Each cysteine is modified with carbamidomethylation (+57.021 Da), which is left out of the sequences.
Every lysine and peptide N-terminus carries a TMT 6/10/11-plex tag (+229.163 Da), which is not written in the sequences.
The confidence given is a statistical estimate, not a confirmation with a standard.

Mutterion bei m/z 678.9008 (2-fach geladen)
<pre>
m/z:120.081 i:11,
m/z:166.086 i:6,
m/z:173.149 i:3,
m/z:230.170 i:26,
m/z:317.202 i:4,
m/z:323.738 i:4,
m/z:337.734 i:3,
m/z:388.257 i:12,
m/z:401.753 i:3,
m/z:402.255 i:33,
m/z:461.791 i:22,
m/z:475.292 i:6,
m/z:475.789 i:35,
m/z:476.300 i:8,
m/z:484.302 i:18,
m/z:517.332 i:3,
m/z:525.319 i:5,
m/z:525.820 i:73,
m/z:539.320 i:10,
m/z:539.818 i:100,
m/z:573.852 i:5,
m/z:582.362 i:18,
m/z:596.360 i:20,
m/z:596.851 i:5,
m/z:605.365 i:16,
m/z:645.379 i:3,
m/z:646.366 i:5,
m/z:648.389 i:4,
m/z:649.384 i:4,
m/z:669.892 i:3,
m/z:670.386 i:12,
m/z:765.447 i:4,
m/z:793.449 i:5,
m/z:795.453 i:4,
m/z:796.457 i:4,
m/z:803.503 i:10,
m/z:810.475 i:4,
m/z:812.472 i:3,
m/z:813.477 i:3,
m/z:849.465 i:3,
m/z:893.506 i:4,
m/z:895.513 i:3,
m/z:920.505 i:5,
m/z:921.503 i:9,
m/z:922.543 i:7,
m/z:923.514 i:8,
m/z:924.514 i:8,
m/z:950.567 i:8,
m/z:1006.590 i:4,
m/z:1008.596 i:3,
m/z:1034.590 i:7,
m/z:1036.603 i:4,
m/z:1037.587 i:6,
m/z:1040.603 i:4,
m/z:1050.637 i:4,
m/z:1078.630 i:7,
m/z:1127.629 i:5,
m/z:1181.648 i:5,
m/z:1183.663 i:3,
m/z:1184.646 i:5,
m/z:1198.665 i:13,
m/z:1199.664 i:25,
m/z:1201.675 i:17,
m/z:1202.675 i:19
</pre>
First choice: SKEFQLF (prob. 0.90)
Mods: only the fixed ones; Precursor mass error: +1.2 ppm; Cleavages seen: 5 of 6; From protein: Serotransferrin (TF, P02787); Measured neutral mass: 1355.787 Da; Peptide ends: one end was not made by the enzyme; Order not fixed by the main ion series: K2-E3
Marked peaks: immonium F at 120.081, y1 at 166.086, whole tag at 230.170, b1 at 317.202, b4 2+ at 475.789, b5 2+ at 539.818, b6 2+ at 596.360, prec-H2O 2+ at 669.892, prec-NH3 2+ at 670.386, b3 at 803.503, b4 at 950.567, y6 at 1040.603, a5 at 1050.637, b5 at 1078.630

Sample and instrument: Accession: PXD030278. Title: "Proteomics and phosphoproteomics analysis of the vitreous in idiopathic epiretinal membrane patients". The specimen is from Homo sapiens. Sample details: material: vitreous humor. The peptides result from digestion with trypsin. Run on Orbitrap Exploris 480, fragmented with HCD.